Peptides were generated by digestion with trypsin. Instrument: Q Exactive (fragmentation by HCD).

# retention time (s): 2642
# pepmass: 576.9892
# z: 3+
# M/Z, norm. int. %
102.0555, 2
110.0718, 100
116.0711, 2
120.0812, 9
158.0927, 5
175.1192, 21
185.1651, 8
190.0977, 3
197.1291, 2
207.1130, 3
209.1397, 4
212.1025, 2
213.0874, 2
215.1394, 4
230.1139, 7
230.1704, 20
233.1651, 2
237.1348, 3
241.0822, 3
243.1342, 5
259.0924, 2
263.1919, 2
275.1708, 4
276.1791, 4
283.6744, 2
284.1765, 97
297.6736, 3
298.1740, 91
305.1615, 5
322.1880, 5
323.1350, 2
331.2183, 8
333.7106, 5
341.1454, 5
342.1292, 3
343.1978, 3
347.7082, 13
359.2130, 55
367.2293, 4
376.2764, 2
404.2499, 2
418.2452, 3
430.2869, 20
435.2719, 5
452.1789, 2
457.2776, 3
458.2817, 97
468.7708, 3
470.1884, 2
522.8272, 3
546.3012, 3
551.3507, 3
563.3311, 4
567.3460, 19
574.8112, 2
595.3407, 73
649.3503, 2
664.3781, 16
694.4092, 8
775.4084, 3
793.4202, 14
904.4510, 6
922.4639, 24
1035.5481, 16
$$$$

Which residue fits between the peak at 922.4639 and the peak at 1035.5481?
The gap equals 113.0842 and corresponds to leucine or isoleucine (L/I), which has a residue mass of 113.0841.

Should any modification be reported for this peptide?
Yep: a TMT 6/10/11-plex tag on the N-terminus.

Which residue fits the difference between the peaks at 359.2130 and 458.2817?
The spacing of 99.0687 matches valine (V), whose residue mass is 99.0684.

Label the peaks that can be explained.
y1 (175.1192), y2 (322.1880), y3 (435.2719), y4 (563.3311), y5 (664.3781), y6 (793.4202), y7 (922.4639), y8 (1035.5481), b1 (359.2130), b2 (458.2817), b3 (595.3407), b3++ (298.1740), b4 (694.4092), b4++ (347.7082), b5++ (404.2499), b6++ (468.7708), y1-NH3 (158.0927), y2-NH3 (305.1615), y3-NH3 (418.2452), y4-NH3 (546.3012), y6-H2O (775.4084), y7-H2O (904.4510), b8-H2O++ (574.8112), a1 (331.2183), a2 (430.2869), a3 (567.3460), internal VH-CO (209.1397), internal TQ-H2O (212.1025), internal IE-CO (215.1394), internal TQ (230.1139), internal VH (237.1348), internal EE-H2O (241.0822), internal IE (243.1342), internal EE (259.0924), internal TQL (343.1978), E immonium (102.0555), H immonium (110.0718), F immonium (120.0812), cleaved tag (230.1704)

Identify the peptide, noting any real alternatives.
[+229.1629]-EVHVIEETQLFR
Confidence: 99%

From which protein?
Semaphorin-4D (Sema4d, O09126), residues 457 to 468.